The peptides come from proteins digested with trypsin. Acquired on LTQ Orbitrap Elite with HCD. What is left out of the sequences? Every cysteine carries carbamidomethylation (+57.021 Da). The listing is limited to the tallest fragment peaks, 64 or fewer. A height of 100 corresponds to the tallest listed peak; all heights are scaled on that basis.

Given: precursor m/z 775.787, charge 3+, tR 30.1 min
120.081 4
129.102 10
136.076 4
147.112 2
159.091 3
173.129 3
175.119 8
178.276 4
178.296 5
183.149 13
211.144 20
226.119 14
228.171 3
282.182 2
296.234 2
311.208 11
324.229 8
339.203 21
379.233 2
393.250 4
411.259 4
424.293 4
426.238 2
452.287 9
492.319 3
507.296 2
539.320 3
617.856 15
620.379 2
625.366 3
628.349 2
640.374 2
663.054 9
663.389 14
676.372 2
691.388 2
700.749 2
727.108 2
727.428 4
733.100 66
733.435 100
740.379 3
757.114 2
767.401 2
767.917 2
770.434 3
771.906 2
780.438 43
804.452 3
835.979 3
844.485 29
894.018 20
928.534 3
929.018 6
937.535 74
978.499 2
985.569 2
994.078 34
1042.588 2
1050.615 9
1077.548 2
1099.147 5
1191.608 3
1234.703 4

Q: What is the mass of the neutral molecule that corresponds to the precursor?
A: 2324.339 Da, found by subtracting 1.00728 from the m/z and multiplying the difference by 3.

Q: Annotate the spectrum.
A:
* 175.12 = y1 +R
* 1234.70 = y9
* 617.86 = y9++
* 780.44 = y12++ +PLD
* 844.49 = y13++ +K
* 894.02 = y14++ +V
* 937.54 = y15++ +S
* 994.08 = y16++ +I
* 1050.62 = y17++ +L
* 700.75 = y17+++
* 1099.15 = y18++ +P
* 733.10 = y18+++
* 226.12 = b3 +GAP
* 339.20 = b4 +L
* 452.29 = b5 +I
* 539.32 = b6 +S
* 691.39 = y5-NH3
* 835.98 = y13-NH3++
* 928.53 = y15-H2O++
* 929.02 = y15-NH3++
* 985.57 = y16-NH3++
* 620.38 = b7-H2O
* 311.21 = a4
* 424.29 = a5
* 183.15 = internal PL-CO
* 211.14 = internal PL
* 228.17 = internal VK
* 282.18 = internal APL
* 324.23 = internal PLI
* 411.26 = internal PLIS
* 136.08 = imm(Y)
* 159.09 = imm(W)
* 733.44 = y18+++ isotope

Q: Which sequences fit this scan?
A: {"GAPLISVKPLDNWLLIYTRR": "very strong, 99%"}